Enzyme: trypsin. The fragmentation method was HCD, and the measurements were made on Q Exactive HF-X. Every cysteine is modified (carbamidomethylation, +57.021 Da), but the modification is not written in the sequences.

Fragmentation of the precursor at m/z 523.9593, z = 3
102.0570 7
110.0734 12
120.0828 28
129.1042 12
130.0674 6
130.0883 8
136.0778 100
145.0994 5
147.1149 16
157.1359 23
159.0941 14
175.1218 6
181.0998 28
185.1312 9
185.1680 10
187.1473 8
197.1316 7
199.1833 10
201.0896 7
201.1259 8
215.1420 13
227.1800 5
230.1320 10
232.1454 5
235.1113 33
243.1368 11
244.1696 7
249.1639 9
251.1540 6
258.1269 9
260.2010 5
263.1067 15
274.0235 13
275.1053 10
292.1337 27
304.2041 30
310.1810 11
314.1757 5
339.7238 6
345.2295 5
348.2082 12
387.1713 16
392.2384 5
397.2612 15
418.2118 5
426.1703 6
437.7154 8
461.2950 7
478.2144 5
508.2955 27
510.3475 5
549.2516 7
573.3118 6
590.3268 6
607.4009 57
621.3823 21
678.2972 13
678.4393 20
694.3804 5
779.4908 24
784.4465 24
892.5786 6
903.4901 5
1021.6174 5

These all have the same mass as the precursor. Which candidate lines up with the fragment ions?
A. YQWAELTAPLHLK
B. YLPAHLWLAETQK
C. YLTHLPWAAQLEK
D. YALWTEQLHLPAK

A. A count of matched b and y ions gives 15 for A, 1 for B, 1 for C and 4 for D.

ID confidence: confident, 99%
Assignments:
ion	m/z
y(1) +K	147.1149
y(2) +L	260.2010
y(3) +H	397.2612
y(4) +L	510.3475
y(5) +P	607.4009
y(5)²⁺	304.2041
y(6) +A	678.4393
y(6)²⁺	339.7238
y(7) +T	779.4908
y(8) +L	892.5786
y(9) +E	1021.6174
b(2) +YQ	292.1337
b(3) +W	478.2144
b(4) +A	549.2516
b(5) +E	678.2972
y(1)-H2O	129.1042
y(1)-NH3	130.0883
b(2)-NH3	275.1053
internal LT-CO	187.1473
internal LT-H2O	197.1316
internal AE	201.0896
internal LT	215.1420
internal WA-CO	230.1320
internal EL	243.1368
internal LH	251.1540
internal WA	258.1269
internal AEL	314.1757
internal PLH	348.2082
internal WAE	387.1713
internal PLHL	461.2950
immonium E	102.0570
immonium H	110.0734
immonium Y	136.0778
immonium W	159.0941
Another precursor seems to contribute: DFYLYIGR (2+, m/z 523.78): y(1) 175.1218, y(2) 232.1454, b(2) 263.1067, y(3) 345.2295, b(3) 426.1703, y(4) 508.2955, y(5) 621.3823, y(6) 784.4465